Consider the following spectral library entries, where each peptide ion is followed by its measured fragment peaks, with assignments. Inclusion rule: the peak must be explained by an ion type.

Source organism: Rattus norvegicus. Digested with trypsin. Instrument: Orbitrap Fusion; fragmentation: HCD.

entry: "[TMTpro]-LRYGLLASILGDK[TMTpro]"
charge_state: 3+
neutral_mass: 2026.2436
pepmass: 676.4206
peaks:
  - [136.076, 14, "imm(Y)"]
  - [287.704, 6, "b2²⁺"]
  - [305.214, 26, "tag ion"]
  - [390.303, 15, "a1"]
  - [418.298, 31, "b1"]
  - [445.775, 8, "b5-NH3²⁺"]
  - [451.320, 100, "y1"]
  - [510.829, 14, "b6²⁺"]
  - [546.348, 16, "b7²⁺"]
  - [566.346, 13, "y2"]
  - [580.860, 14, "b8-H2O²⁺"]
  - [589.864, 32, "b8²⁺"]
  - [623.368, 59, "y3"]
  - [646.407, 11, "b9²⁺"]
  - [720.437, 5, "b3-NH3"]
  - [736.452, 31, "y4"]
  - [777.459, 14, "b4-NH3"]
  - [890.541, 16, "b5-NH3"]
  - [907.572, 5, "b5"]
  - [992.657, 7, "a6"]
  - [1020.654, 6, "b6"]
  - [1150.726, 14, "a8"]
  - [1160.711, 9, "b8-H2O"]
  - [1161.703, 10, "b8-NH3"]
  - [1178.721, 22, "b8"]
  - [1263.809, 20, "a9"]
  - [1291.808, 6, "b9"]
  - [1576.934, 7, "b12"]
  - [1577.939, 9, "b12 M+1"]
Estimated probability: 99%

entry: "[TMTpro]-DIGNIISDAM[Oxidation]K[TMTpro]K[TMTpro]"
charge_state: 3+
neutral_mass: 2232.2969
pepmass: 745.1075
peaks:
  - [285.156, 11, "internal-IGN"]
  - [305.214, 61, "tag ion"]
  - [392.246, 6, "a1"]
  - [420.241, 100, "b1"]
  - [442.315, 7, "y2²⁺"]
  - [451.319, 75, "y1"]
  - [505.329, 7, "a2"]
  - [519.352, 30, "y4-CH4SO²⁺"]
  - [533.325, 30, "b2"]
  - [551.351, 6, "y4²⁺"]
  - [590.348, 13, "b3"]
  - [676.393, 10, "a4"]
  - [704.389, 72, "b4"]
  - [723.773, 20, "p-CH4SO³⁺"]
  - [789.479, 19, "a5"]
  - [817.473, 47, "b5"]
  - [930.557, 20, "b6"]
  - [966.658, 10, "y3-CH4SO"]
  - [1037.694, 10, "y4-CH4SO"]
  - [1132.614, 24, "b8"]
  - [1152.721, 6, "y5-CH4SO"]
  - [1203.652, 6, "b9"]
  - [1239.750, 11, "y6-CH4SO"]
  - [1286.689, 6, "b10-CH4SO"]
  - [1352.832, 6, "y7-CH4SO"]
Estimated probability: 99%

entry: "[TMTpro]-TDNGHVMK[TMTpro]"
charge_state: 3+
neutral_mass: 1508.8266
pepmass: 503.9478
peaks:
  - [167.093, 13, "internal-GH-CO"]
  - [195.088, 5, "internal-GH"]
  - [209.140, 7, "internal-HV-CO"]
  - [237.135, 5, "internal-HV"]
  - [294.156, 2, "internal-GHV"]
  - [305.214, 21, "tag ion"]
  - [309.130, 5, "internal-NGH"]
  - [406.262, 10, "b1"]
  - [408.198, 2, "internal-NGHV"]
  - [415.210, 13, "b5²⁺"]
  - [451.320, 62, "y1"]
  - [521.289, 39, "b2"]
  - [582.360, 54, "y2"]
  - [607.337, 3, "a3"]
  - [635.332, 28, "b3"]
  - [664.359, 9, "a4"]
  - [674.343, 6, "b4-H2O"]
  - [681.429, 22, "y3"]
  - [692.353, 100, "b4"]
  - [801.418, 5, "a5"]
  - [829.412, 7, "b5"]
Estimated probability: 99%

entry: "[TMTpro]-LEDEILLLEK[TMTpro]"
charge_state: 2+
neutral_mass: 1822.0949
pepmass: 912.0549
peaks:
  - [199.181, 3, "internal-IL-CO"]
  - [227.175, 6, "internal-IL"]
  - [243.134, 4, "internal-EI"]
  - [245.077, 4, "internal-ED"]
  - [305.214, 40, "tag ion"]
  - [356.218, 4, "internal-EIL"]
  - [358.161, 6, "internal-DEI"]
  - [374.118, 4, "internal-EDE"]
  - [390.303, 29, "a1"]
  - [418.298, 52, "b1"]
  - [451.320, 78, "y1"]
  - [519.344, 4, "a2"]
  - [547.341, 21, "b2"]
  - [562.352, 11, "y2-H2O"]
  - [580.362, 35, "y2"]
  - [662.368, 68, "b3"]
  - [693.447, 42, "y3"]
  - [763.417, 15, "a4"]
  - [791.411, 100, "b4"]
  - [806.529, 22, "y4"]
  - [876.498, 17, "a5"]
  - [886.483, 3, "b5-H2O"]
  - [904.495, 79, "b5"]
  - [919.614, 13, "y5"]
  - [989.582, 7, "a6"]
  - [1017.578, 84, "b6"]
  - [1032.697, 4, "y6"]
  - [1130.662, 39, "b7"]
  - [1161.740, 6, "y7"]
  - [1243.744, 4, "b8"]
  - [1276.768, 5, "y8"]
  - [1405.804, 4, "y9"]
Estimated probability: 99%

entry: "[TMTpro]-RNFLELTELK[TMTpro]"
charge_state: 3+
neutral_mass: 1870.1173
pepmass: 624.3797
peaks:
  - [120.081, 38, "imm(F)"]
  - [187.144, 6, "internal-LT-CO"]
  - [197.128, 11, "internal-LT-H2O"]
  - [203.103, 8, "internal-TE-CO"]
  - [215.139, 13, "internal-LT"]
  - [231.097, 9, "internal-TE"]
  - [243.134, 7, "internal-LE"]
  - [288.182, 5, "b2²⁺"]
  - [305.214, 27, "tag ion"]
  - [326.171, 5, "internal-ELT-H2O"]
  - [344.181, 6, "internal-ELT"]
  - [361.717, 6, "b3²⁺"]
  - [418.259, 8, "b4²⁺"]
  - [451.320, 100, "y1"]
  - [461.316, 6, "b1"]
  - [482.780, 22, "b5²⁺"]
  - [539.322, 8, "b6²⁺"]
  - [558.333, 19, "b2-NH3"]
  - [564.404, 42, "y2"]
  - [575.358, 6, "b2"]
  - [580.839, 5, "b7-H2O²⁺"]
  - [589.845, 6, "b7²⁺"]
  - [640.370, 6, "y8-NH3²⁺"]
  - [645.361, 10, "b8-H2O²⁺"]
  - [654.368, 14, "b8²⁺"]
  - [675.436, 8, "y3-H2O"]
  - [693.447, 18, "y3"]
  - [705.401, 26, "b3-NH3"]
  - [722.426, 5, "b3"]
  - [794.495, 18, "y4"]
  - [807.515, 9, "a4"]
  - [818.484, 16, "b4-NH3"]
  - [835.509, 6, "b4"]
  - [907.577, 5, "y5"]
  - [936.557, 12, "a5"]
  - [947.528, 19, "b5-NH3"]
  - [964.552, 29, "b5"]
  - [1077.637, 6, "b6"]
  - [1279.731, 15, "a8"]
  - [1307.724, 23, "b8"]
  - [1392.810, 7, "y9-H2O"]
Estimated probability: 99%

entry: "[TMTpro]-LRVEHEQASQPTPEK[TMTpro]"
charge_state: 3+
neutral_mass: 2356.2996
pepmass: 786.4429
peaks:
  - [171.113, 10, "internal-PT-CO"]
  - [181.097, 6, "internal-PT-H2O"]
  - [199.108, 10, "internal-PT"]
  - [209.092, 4, "internal-PE-H2O"]
  - [227.103, 5, "internal-PE"]
  - [267.108, 4, "internal-EH"]
  - [305.214, 18, "tag ion"]
  - [330.206, 5, "y3-H2O²⁺"]
  - [339.211, 29, "y3²⁺"]
  - [401.758, 6, "b4²⁺"]
  - [418.298, 4, "b1"]
  - [451.320, 74, "y1"]
  - [461.775, 5, "b5-NH3²⁺"]
  - [470.288, 8, "b5²⁺"]
  - [526.297, 5, "b6-NH3²⁺"]
  - [534.810, 22, "b6²⁺"]
  - [557.371, 3, "b2-NH3"]
  - [562.352, 4, "y2-H2O"]
  - [574.399, 4, "b2"]
  - [580.362, 16, "y2"]
  - [590.325, 5, "b7-NH3²⁺"]
  - [598.839, 46, "b7²⁺"]
  - [634.358, 19, "b8²⁺"]
  - [668.868, 29, "b9-H2O²⁺"]
  - [677.415, 100, "y3"]
  - [677.874, 10, "b9²⁺"]
  - [732.898, 10, "b10-H2O²⁺"]
  - [741.903, 22, "b10²⁺"]
  - [774.516, 7, "a4"]
  - [778.464, 9, "y4"]
  - [802.510, 13, "b4"]
  - [875.516, 25, "y5"]
  - [939.571, 6, "b5"]
  - [1040.613, 4, "a6"]
  - [1068.612, 11, "b6"]
  - [1239.709, 7, "a8"]
  - [1267.709, 3, "b8"]
  - [1326.741, 4, "a9"]
  - [1336.722, 5, "b9-H2O"]
  - [1354.733, 3, "b9"]
  - [1454.804, 14, "a10"]
  - [1482.798, 7, "b10"]
Estimated probability: 99%